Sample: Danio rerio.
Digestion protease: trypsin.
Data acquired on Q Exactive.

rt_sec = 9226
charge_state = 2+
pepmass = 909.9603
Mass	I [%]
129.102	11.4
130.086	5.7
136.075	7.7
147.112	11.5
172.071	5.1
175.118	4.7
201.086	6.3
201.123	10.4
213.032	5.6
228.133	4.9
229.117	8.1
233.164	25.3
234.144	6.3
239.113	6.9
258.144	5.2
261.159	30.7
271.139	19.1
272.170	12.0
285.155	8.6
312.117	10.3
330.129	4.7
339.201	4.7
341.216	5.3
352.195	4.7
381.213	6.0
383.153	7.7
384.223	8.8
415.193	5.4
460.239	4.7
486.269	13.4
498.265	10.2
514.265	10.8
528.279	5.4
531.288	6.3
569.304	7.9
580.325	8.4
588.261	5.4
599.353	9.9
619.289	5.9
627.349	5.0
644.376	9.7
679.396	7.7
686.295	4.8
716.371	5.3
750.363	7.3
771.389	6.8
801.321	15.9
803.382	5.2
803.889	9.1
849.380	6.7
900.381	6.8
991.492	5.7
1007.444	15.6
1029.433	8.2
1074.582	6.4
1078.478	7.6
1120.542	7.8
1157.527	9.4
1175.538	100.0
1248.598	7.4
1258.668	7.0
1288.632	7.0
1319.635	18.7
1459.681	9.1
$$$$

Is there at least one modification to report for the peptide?
Modifications to report: none.

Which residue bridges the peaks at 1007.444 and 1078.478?
Here the gap is 71.034, a match for alanine (A) with its residue mass of 71.037.

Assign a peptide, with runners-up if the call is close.
LFVGNLPAGTTEEDVEK
Est. probability: 0.99

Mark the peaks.
147.112 -> y1 +K; 619.289 -> y5; 849.380 -> y7 +TE; 1007.444 -> y9 +GT; 1078.478 -> y10 +A; 1175.538 -> y11 +P; 1288.632 -> y12 +L; 1459.681 -> y14 +GN; 261.159 -> b2 +LF; 531.288 -> b5 +VGN; 644.376 -> b6 +L; 129.102 -> y1-H2O; 130.086 -> y1-NH3; 258.144 -> y2-H2O; 1157.527 -> y11-H2O; 514.265 -> b5-NH3; 627.349 -> b6-NH3; 233.164 -> a2; 172.071 -> int GN; 201.123 -> int VE-CO; 228.133 -> int NL; 229.117 -> int VE; 271.139 -> int VGN; 285.155 -> int GNL; 339.201 -> int LPAG; 384.223 -> int VGNL